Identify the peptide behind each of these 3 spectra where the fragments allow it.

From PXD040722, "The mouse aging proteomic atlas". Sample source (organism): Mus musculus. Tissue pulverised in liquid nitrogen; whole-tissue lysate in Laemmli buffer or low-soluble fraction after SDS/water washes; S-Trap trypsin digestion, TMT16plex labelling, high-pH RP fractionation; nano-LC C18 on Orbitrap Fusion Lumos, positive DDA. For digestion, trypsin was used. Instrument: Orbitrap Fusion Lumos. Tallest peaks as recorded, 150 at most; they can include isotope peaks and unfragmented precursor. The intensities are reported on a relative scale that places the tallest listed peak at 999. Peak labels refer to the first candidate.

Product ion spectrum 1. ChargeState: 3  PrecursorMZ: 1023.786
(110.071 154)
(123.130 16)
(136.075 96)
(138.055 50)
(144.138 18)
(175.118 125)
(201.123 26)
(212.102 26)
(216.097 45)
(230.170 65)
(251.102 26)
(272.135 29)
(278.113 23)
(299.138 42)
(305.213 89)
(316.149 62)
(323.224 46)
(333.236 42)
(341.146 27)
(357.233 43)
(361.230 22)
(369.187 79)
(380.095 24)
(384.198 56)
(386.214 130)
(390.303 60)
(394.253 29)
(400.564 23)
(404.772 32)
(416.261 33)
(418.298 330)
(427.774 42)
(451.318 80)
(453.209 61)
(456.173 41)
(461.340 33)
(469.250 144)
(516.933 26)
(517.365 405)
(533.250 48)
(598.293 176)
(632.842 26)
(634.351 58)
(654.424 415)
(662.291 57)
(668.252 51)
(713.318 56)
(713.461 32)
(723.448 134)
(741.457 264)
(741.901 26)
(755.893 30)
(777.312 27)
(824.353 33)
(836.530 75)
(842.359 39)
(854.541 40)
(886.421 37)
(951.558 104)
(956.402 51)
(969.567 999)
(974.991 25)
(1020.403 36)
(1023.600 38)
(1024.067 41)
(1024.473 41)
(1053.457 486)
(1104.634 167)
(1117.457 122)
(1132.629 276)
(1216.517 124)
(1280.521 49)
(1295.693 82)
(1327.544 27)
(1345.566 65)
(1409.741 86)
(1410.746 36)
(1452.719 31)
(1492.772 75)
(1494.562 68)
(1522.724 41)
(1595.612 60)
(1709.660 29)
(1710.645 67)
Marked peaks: 175.12 y1 +R, 386.21 y3 +PN, 533.25 y4 +M[+15.9949], 662.29 y5 +E, 777.31 y6 +D, 1020.40 y8 +NE, 1117.46 y9 +P, 1280.52 y10 +Y, 418.30 b1 +[+304.2071]-I, 517.37 b2 +V, 654.42 b3 +H, 741.46 b4 +S, 854.54 b5 +L, 427.77 b5 2+, 969.57 b6 +D, 1132.63 b7 +Y, 1295.69 b8 +Y, 1409.74 b9 +N, 755.89 b10 2+ +T, 272.14 y2-NH3, 369.19 y3-NH3, 469.25 y4-CH4SO, 598.29 y5-CH4SO, 713.32 y6-CH4SO, 842.36 y7-CH4SO, 956.40 y8-CH4SO, 1053.46 y9-CH4SO, 1216.52 y10-CH4SO, 1345.57 y11-CH4SO, 1494.56 y12-CH4SO, 1595.61 y13-CH4SO, 1709.66 y14-CH4SO, 723.45 b4-H2O, 836.53 b5-H2O, 951.56 b6-H2O, 1492.77 b10-H2O, 390.30 a1, 713.46 a4, 1104.63 a7, 201.12 internal SL, 212.10 internal PN, 216.10 internal NT, 278.11 internal YN, 316.15 internal SLD, 341.15 internal PNE, 380.10 internal TC[+45.9877]E, 453.21 internal HSLD, 456.17 internal PNED, 110.07 imm. H, 136.08 imm. Y, 305.21 tag ion, 1410.75 b9 iso1
Candidate sequences:
#1 [+304.2071]-IVHSLDYYNTC[+45.9877]EYPNEDEM[+15.9949]PNR via the M+1 peak (confidence 90%)

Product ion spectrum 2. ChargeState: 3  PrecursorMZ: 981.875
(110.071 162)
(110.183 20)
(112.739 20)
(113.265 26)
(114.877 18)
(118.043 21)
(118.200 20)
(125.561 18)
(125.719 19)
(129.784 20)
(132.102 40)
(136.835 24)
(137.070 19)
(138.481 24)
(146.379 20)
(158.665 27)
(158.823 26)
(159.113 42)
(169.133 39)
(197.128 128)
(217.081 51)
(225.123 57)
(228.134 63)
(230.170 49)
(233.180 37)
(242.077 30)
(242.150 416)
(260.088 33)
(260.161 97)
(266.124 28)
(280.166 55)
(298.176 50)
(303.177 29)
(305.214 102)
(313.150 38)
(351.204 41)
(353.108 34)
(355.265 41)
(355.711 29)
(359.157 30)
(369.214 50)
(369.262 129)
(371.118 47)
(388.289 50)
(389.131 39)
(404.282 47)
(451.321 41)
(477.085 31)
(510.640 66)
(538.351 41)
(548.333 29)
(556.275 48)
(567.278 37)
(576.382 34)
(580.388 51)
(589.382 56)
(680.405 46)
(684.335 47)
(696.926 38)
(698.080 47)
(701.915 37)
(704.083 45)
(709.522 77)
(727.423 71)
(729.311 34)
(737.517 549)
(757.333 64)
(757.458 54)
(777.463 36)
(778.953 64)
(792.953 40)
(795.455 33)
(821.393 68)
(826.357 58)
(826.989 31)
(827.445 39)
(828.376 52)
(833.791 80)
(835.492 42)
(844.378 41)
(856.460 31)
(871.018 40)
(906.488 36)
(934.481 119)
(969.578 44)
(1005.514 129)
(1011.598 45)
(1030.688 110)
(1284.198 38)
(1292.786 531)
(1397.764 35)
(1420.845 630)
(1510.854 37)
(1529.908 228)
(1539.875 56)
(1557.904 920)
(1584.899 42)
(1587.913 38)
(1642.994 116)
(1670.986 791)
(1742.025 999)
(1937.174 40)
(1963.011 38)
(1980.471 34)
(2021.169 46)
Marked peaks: 260.16 y2 +QL, 737.52 b1 +[+304.2071]-K[+304.2071], 369.26 b1 2+, 1030.69 b4 +PPV, 589.38 b5 2+ +F, 1292.79 b6 +D, 1420.85 b7 +Q, 1557.90 b8 +H, 1670.99 b9 +L, 1742.03 b10 +A, 969.58 b12 2+ +PV, 242.15 y2-H2O, 701.92 b7-H2O 2+, 826.99 b9-H2O 2+, 2021.17 b13-H2O, 1284.20 b19-H2O 2+, 1397.76 b21-H2O 2+, 709.52 a1, 1529.91 a8, 1642.99 a9, 169.13 internal PV-CO, 197.13 internal PV, 217.08 internal SE, 228.13 internal VQ, 242.08 internal GDS-H2O, 260.09 internal GDS, 266.12 internal QH, 280.17 internal PVT-H2O, 298.18 internal PVT, 359.16 internal GDSV, 369.21 internal APVT, 389.13 internal SEGD, 556.28 internal PPVFD, 684.34 internal PPVFDQ, 110.07 imm. H, 305.21 tag ion
Candidate sequences:
#1 [+304.2071]-K[+304.2071]PPVFDQHLAPVTASEGDSVQL (confidence 90%)

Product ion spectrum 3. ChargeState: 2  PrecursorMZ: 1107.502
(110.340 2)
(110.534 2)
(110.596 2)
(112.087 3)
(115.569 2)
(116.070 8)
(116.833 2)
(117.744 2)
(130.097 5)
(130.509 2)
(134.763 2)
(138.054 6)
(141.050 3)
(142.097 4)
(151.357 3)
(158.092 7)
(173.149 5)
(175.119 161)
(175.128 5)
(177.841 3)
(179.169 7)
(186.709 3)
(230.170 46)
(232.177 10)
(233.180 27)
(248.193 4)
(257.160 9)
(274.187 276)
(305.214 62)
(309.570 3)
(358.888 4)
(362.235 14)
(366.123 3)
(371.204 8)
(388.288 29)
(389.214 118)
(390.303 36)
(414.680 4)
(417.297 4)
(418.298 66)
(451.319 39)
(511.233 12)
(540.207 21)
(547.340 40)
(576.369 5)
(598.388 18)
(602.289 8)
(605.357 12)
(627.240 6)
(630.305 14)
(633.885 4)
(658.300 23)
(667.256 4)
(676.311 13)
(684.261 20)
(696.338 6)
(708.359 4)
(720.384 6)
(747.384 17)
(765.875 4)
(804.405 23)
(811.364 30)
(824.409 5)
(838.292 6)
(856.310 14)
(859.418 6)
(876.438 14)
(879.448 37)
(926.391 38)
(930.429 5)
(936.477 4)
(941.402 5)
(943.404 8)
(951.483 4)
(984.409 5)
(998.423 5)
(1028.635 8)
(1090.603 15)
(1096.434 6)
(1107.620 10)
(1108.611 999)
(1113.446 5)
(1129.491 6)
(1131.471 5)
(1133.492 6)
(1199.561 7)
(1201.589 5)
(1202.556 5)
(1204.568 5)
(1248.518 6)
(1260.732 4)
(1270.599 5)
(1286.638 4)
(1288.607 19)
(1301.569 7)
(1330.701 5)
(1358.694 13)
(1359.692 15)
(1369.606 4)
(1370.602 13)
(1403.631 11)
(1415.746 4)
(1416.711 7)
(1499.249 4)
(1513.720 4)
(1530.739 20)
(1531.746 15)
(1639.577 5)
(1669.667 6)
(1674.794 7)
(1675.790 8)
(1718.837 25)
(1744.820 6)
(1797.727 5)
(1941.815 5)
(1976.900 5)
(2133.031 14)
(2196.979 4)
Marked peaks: 175.12 y1 +R, 274.19 y2 +V, 389.21 y3 +D, 540.21 y4 +C[+47.9847], 627.24 y5 +S, 684.26 y6 +G, 856.31 y8 +GD, 1288.61 y9 +K[+304.2071], 1403.63 y10 +D, 418.30 b1 +[+304.2071]-I, 547.34 b2 +E, 696.34 b3 +C[+45.9877], 811.36 b4 +D, 926.39 b5 +D, 1358.69 b6 +K[+304.2071], 708.36 b7 2+ +G, 1530.74 b8 +D, 765.88 b8 2+, 1674.79 b10 +GS, 158.09 y1-NH3, 257.16 y2-NH3, 371.20 y3-H2O, 838.29 y8-H2O, 1270.60 y9-H2O, 1513.72 b8-NH3, 390.30 a1, 1330.70 a6, 605.36 internal DK[+304.2071]G, 720.38 internal DDK[+304.2071]G, 112.09 imm. R-NH3, 305.21 tag ion, 1359.69 b6 iso1, 1531.75 b8 iso1, 1675.79 b10 iso1
Candidate sequences:
#1 [+304.2071]-IEC[+45.9877]DDK[+304.2071]GDGSC[+47.9847]DVR (confidence 40%)
#2 another sequence or form (confidence 60%)